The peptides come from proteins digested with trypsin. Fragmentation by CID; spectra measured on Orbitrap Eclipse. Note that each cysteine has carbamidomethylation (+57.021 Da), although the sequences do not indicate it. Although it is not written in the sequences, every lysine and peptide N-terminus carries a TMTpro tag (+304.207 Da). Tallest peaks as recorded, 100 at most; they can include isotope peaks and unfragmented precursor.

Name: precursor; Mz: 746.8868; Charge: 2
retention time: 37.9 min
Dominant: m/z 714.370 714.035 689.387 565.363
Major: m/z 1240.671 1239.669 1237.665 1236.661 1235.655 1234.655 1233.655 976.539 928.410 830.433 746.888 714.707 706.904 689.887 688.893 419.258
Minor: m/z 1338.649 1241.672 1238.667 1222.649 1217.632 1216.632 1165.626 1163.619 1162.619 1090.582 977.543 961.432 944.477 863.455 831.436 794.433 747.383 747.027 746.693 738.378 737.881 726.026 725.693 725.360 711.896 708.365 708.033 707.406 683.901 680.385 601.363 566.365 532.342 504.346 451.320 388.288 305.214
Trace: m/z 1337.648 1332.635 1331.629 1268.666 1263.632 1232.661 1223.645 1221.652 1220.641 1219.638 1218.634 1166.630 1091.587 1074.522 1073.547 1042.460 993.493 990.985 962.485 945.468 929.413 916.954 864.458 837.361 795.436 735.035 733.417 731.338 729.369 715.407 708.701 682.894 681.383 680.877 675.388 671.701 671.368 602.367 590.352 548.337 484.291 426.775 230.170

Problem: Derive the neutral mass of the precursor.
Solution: Taking the proton mass 1.00728 off the m/z and then multiplying by 2 gives 1491.759 Da.

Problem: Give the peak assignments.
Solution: 451.320 is y1 +K; 565.363 is y2 +N; 680.385 is y3 +D; 794.433 is y4 +N; 961.432 is y5 +S[+79.9663]; 1074.522 is y6 +I; 419.258 is b1 +N; 532.342 is b2 +I; 928.410 is b5 +S[+79.9663]ND; 1042.460 is b6 +N; 548.337 is y2-NH3; 863.455 is y5-H3PO4; 976.539 is y6-H3PO4; 601.363 is b3-H3PO4; 715.407 is b4-H3PO4; 830.433 is b5-H3PO4; 944.477 is b6-H3PO4; 504.346 is a2; 737.881 is prec-H2O^2; 738.378 is prec-NH3^2; 746.888 is prec^2; 305.214 is whole tag; 566.365 is y2 13C; 602.367 is b3-H3PO4 13C; 681.383 is y3 13C; 747.383 is prec^2 13C; 795.436 is y4 13C; 831.436 is b5-H3PO4 13C; 864.458 is y5-H3PO4 13C; 929.413 is b5 13C; 977.543 is y6-H3PO4 13C

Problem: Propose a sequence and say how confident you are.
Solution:
* NIS[+79.9663]NDNK	0.99

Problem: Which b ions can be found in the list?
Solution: b1, b2, b5 and b6.

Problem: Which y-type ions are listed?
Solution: y1, y2, y3, y4, y5 and y6.